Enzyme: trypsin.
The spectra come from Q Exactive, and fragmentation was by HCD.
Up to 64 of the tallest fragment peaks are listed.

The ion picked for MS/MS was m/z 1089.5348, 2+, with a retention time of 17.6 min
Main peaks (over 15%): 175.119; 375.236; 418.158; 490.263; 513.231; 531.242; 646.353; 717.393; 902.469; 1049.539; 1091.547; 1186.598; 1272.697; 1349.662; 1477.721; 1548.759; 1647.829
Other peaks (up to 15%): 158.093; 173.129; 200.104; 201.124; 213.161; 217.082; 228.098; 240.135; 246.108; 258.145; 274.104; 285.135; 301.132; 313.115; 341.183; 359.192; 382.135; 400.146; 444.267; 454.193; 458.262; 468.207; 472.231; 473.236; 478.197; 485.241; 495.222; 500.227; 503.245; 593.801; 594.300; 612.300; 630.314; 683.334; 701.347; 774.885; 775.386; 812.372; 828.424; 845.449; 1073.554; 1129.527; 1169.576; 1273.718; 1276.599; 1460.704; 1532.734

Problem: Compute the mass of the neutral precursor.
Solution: 2177.055 Da, where the mass equals 2 times (m/z − 1.00728).

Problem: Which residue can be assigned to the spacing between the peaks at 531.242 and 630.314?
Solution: Measured gap 99.072 versus residue mass 99.068: a match to valine (V).

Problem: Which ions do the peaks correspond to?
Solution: 175.119 [y1 +R] | 375.236 [y3 +SL] | 490.263 [y4 +D] | 646.353 [y6 +GV] | 717.393 [y7 +A] | 845.449 [y8 +Q] | 902.469 [y9 +G] | 1049.539 [y10 +F] | 1186.598 [y11 +H] | 593.801 [y11++] | 1349.662 [y12 +Y] | 1477.721 [y13 +Q] | 1548.759 [y14 +A] | 774.885 [y14++] | 1647.829 [y15 +V] | 274.104 [b3 +GDT] | 418.158 [b5 +GS] | 531.242 [b6 +L] | 630.314 [b7 +V] | 701.347 [b8 +A] | 1129.527 [b11 +QYH] | 1276.599 [b12 +F] | 158.093 [y1-NH3] | 473.236 [y4-NH3] | 828.424 [y8-NH3] | 1169.576 [y11-NH3] | 1460.704 [y13-NH3] | 313.115 [b4-H2O] | 400.146 [b5-H2O] | 513.231 [b6-H2O] | 612.300 [b7-H2O] | 683.334 [b8-H2O] | 246.108 [a3] | 503.245 [a6] | 173.129 [int. SL-CO] | 200.104 [int. AQ] | 201.124 [int. SL] | 213.161 [int. LV] | 217.082 [int. DT] | 240.135 [int. GSL-H2O] | 258.145 [int. GSL] | 285.135 [int. HF] | 301.132 [int. YH] | 359.192 [int. TGSL] | 500.227 [int. AQYH] | 594.300 [y11++ isotope] | 775.386 [y14++ isotope]

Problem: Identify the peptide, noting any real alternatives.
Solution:
1. GDTGSLVAQYHFGQAGVDSLR | 0.99

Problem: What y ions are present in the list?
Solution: y1, y3, y4, y6, y7, y8, y9, y10, y11, y12, y13, y14 and y15.